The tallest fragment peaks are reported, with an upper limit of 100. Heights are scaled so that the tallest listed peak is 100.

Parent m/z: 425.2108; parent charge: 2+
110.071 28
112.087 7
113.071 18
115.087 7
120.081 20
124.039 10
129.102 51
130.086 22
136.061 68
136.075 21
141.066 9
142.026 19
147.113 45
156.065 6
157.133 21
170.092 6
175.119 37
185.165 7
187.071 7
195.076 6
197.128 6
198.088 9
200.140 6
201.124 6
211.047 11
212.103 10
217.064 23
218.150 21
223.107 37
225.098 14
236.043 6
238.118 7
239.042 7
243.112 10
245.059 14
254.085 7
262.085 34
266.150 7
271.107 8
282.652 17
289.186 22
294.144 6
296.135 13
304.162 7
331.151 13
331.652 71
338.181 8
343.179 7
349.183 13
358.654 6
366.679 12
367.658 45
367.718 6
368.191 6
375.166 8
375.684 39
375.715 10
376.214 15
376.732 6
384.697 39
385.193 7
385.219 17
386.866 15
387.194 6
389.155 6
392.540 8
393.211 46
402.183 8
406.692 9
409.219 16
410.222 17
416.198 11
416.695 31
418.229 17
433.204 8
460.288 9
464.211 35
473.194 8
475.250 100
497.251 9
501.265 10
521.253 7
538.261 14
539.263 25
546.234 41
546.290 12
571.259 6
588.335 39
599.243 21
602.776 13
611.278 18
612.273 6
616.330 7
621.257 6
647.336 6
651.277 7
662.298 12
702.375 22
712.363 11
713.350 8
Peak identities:
y1 +K	147.113
y2 +A	218.150
y3 +A	289.186
y4 +E	418.229
y5 +G	475.250
y6 +I	588.335
y7 +N	702.375
b2 +M[Oxidation]N	262.085
b3 +I	375.166
y1-H2O	129.102
y1-NH3	130.086
y2-H2O	200.140
y2-NH3	201.124
y7-NH3 2+	343.179
b2-CH4SO	198.088
b2-NH3	245.059
b4-CH4SO	368.191
precursor-CH4SO 2+	393.211
precursor-NH3 2+	416.695
Leading candidate: M[Oxidation]NIGEAAK
Probability correct: 99%
Calculated mass: 848.4062 Da; Precursor error: +1.0 ppm; Matched intensity: 30%; Bond coverage: 7 of 7; From protein: Uncharacterized HTH-type transcriptional regulator PA4778 (PA4778, Q9HV30); Residues: 1-8; Observed mass: 848.407 Da; Order not fixed by the main ion series: none

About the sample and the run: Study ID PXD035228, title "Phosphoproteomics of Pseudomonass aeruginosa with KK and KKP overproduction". Source organism: Pseudomonas aeruginosa PAO1. Conditions of this sample: strain: PAO1; genotype: overexpression of pfkA-pfkB-pfpC (KKP) from pHERD20T; treatment: L-arabinose induction; medium: LB with ampicillin. Digestion enzyme: trypsin. Instrument = Q Exactive HF; fragmentation = HCD.